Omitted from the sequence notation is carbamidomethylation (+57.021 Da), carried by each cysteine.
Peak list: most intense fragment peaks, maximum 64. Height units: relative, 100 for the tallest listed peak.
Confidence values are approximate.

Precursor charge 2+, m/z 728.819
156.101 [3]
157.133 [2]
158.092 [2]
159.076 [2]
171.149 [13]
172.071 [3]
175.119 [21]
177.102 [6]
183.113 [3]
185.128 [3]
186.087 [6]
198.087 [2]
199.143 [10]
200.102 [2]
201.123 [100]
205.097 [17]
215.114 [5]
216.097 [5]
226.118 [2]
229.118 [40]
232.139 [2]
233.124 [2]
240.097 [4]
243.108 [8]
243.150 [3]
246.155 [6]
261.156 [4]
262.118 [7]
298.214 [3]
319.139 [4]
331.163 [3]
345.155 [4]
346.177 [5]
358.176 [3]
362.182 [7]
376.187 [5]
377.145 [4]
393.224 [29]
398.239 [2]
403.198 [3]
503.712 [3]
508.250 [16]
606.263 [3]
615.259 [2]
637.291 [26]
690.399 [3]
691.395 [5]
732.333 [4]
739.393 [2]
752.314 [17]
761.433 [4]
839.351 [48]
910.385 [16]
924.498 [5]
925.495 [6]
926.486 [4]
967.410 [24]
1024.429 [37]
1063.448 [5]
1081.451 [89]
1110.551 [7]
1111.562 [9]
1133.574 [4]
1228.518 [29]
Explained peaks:
y1-NH3+ 158.092
internal-AS 159.076
internal-GGG 172.071
y1+ 175.119
internal-FG-CO 177.102
internal-GGA 186.087
internal-GAS-H2O 198.087
a2+ 201.123
internal-FG 205.097
internal-GAS 216.097
b2+ 229.118
internal-GGGA 243.108
y2+ 246.155
internal-FGG 262.118
internal-FGGG 319.139
b3-H2O+ 358.176
b3+ 376.187
y3+ 393.224
y10-H2O++ 503.712
y4+ 508.250
y5+ 637.291
y6+ 752.314
y7+ 839.351
y8+ 910.385
y9+ 967.410
y10+ 1024.429
y11-H2O+ 1063.448
y11+ 1081.451
y12+ 1228.518
Best match: DIFGGGASDEDFAR (very high)
Modified residues: none
Elemental formula: C62H89N17O24
Calculated monoisotopic mass: 1455.6266 Da
Protein: Metallo-beta-lactamase family protein (SPO0429, Q5LWB3)
Protein positions: 65-78
Species: Ruegeria pomeroyi

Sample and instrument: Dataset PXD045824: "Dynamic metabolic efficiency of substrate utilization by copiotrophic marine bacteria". The study covers Alteromonas macleodii and Ruegeria pomeroyi DSS-3. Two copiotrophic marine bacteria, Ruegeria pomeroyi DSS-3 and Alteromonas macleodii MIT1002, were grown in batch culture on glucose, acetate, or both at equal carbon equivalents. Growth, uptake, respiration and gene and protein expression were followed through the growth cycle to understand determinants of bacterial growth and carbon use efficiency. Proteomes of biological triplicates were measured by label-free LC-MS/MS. Recorded for this sample: strain: DSS-3; material: cells; medium: acetate. Protein cleavage by trypsin. The measurements were made on Orbitrap Fusion.